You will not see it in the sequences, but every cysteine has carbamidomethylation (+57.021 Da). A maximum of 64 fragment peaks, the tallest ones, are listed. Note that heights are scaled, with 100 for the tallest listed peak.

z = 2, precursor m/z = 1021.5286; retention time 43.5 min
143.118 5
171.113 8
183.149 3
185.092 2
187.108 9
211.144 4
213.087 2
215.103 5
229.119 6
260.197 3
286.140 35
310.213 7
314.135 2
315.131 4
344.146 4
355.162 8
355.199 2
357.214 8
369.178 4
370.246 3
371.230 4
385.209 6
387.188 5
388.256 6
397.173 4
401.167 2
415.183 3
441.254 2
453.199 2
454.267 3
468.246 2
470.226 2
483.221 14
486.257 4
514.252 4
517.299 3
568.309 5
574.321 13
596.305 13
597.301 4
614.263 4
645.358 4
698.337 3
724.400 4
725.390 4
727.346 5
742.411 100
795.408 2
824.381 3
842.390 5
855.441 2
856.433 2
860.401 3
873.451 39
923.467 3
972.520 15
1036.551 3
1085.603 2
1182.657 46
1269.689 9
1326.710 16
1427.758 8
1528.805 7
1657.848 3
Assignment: GLDVETTGSPIVMPAGEQIK
Certainty: firm
Modifications: none | Chemical formula: C88H148N22O31S | Precursor mass error: +1.2 ppm | Protein: ATP synthase subunit beta (atpD, A0A0H5B424) | Location: 75-94
Interpreted peaks:
y2 260.197
y3 388.256
y4 517.299
y5 574.321
y6 645.358
y7 742.411
y8 873.451
y9 972.520
y10 1085.603
y11 1182.657
y12 1269.689
y13 1326.710
y14 1427.758
y15 1528.805
y16 1657.848
b2 171.113
b3 286.140
b4 385.209
b5 514.252
b9 860.401
y3-H2O 370.246
y3-NH3 371.230
y7-H2O 724.400
y7-NH3 725.390
y8-H2O 855.441
y8-NH3 856.433
b7-H2O 698.337
b9-H2O 842.390
a2 143.118
a4 357.214
a5 486.257
int. PI-CO 183.149
int. SP 185.092
int. DV-CO 187.108
int. PI 211.144
int. DV 215.103
int. LD 229.119
int. PIV 310.213
int. GEQ 315.131
int. DVE 344.146
int. PAGE 355.162
int. GSPI 355.199
int. PIVM 441.254
int. PAGEQ 483.221
int. PAGEQI 596.305

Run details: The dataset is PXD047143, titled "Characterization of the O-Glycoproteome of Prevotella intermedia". In terms of species, the sample is from Prevotella intermedia ATCC 25611 = DSM 20706. Sample conditions: strain: ATCC 25611. Protease used: trypsin. The instrument used was Orbitrap Fusion Lumos.